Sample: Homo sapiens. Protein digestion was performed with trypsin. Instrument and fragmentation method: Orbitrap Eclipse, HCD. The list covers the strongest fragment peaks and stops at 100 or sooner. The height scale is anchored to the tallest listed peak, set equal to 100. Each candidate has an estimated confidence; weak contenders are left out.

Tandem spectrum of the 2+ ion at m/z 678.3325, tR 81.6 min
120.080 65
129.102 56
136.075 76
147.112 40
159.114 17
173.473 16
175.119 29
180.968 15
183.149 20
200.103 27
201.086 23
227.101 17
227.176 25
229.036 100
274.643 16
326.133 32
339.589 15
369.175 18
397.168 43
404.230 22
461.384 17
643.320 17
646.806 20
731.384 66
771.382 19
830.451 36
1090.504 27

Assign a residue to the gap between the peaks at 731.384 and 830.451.
The two peaks differ by 99.067; this matches valine (V), residue mass 99.068.

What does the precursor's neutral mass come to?
1354.650 Da. Working: subtract the proton mass 1.00728 from the m/z, then multiply by 2.

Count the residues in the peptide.
Residue count: 12.

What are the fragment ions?
147.112 → y1
404.230 → y3
731.384 → y6
830.451 → y7
326.133 → b3
397.168 → b4
129.102 → y1-H2O
643.320 → y5-NH3
369.175 → a4

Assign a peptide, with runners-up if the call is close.
(pyro)-QVDAEVAQQWAK
Match confidence: confident

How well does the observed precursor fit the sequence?
Computed m/z 678.3331, giving -0.9 ppm error.